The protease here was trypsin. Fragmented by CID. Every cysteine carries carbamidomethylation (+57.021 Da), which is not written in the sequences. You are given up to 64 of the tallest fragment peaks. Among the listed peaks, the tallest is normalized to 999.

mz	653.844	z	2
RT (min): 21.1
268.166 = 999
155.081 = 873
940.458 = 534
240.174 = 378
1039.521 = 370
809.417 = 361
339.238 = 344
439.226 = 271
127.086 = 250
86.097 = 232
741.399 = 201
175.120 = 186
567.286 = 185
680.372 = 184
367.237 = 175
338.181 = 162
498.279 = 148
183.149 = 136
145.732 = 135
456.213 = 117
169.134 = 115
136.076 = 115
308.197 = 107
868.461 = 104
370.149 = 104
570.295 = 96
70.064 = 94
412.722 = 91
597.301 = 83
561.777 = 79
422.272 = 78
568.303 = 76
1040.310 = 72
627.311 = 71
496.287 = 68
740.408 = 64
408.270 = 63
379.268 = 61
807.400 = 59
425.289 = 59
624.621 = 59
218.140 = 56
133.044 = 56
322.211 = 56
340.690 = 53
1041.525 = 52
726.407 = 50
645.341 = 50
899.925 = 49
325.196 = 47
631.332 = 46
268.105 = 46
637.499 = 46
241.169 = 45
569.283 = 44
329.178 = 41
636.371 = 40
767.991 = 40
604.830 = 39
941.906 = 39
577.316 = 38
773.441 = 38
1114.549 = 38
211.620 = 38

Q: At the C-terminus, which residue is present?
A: Arginine, i.e. R.

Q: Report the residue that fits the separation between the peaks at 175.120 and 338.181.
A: The observed gap, 163.061, agrees with the residue mass of tyrosine (Y), 163.063.

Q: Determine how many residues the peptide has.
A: It has 11 residues.

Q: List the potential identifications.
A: GPIVMELQTYR
Estimated probability: 99%
Also possible: none in contention

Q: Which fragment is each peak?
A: 70.064 is Imm-P; 86.097 is Imm-L/I; 127.086 is a2; 136.076 is Imm-Y; 155.081 is b2; 175.120 is y1; 240.174 is a3; 268.166 is b3; 338.181 is y2; 339.238 is a4; 340.690 is y5²⁺; 367.237 is b4; 439.226 is y3; 498.279 is b5; 567.286 is y4; 568.303 is y9-NH3²⁺; 570.295 is int. PIVME; 627.311 is b6; 645.341 is parent-NH3²⁺; 680.372 is y5; 740.408 is b7; 809.417 is y6; 868.461 is b8; 940.458 is y7; 1039.521 is y8; 1114.549 is b10-H2O

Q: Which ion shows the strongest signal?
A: For m/z 268.166, the assignment is b3: the first 3 residues (GPI), charge 1+.

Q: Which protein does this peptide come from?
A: Pyruvate dehydrogenase E1 component subunit alpha (PDHA2, A0A5F5PZG6), residues 327 to 337.